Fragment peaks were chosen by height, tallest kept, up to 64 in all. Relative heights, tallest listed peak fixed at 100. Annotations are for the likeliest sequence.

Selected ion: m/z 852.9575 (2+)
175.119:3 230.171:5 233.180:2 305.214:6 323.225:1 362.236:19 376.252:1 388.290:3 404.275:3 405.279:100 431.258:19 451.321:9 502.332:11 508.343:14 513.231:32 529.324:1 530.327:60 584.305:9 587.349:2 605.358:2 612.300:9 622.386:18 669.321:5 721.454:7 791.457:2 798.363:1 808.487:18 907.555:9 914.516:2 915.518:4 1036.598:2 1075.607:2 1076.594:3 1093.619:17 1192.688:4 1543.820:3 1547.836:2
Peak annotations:
451.321 y1 +K(+304.21)
508.343 y2 +G
622.386 y3 +N
721.454 y4 +V
808.487 y5 +S
907.555 y6 +V
1036.598 y7 +E
1093.619 y8 +G
1192.688 y9 +V
362.236 b1 +(+304.21)-G
513.231 b2 +C(+47.98)
612.300 b3 +V
669.321 b4 +G
798.363 b5 +E
605.358 y3-NH3
791.457 y5-NH3
1075.607 y8-H2O
1076.594 y8-NH3
584.305 a3
305.214 cleaved tag
Proposed peptides:
  (+304.21)-GC(+47.98)VGEVSVNGK(+304.21), probability 0.90
Modifications: a TMTpro tag on the N-terminus, trioxidation on C2 and a TMTpro tag on K11 | Molecular formula: C58[13C]14H123N15[15N]4O25S | Calculated monoisotopic mass: 1703.9009 Da | Precursor mass error: -0.3 ppm | Intensity explained: 46% | Bonds covered: 10 of 10 | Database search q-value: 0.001

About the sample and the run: Sample species: Homo sapiens. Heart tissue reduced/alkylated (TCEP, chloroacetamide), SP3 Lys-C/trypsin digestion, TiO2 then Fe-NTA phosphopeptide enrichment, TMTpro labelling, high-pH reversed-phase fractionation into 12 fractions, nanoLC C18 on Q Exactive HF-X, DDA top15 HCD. Protein digestion was performed with trypsin. Spectra from Q Exactive HF-X. Where isotope peaks gave a fragment's charge, it was converted to its singly charged m/z.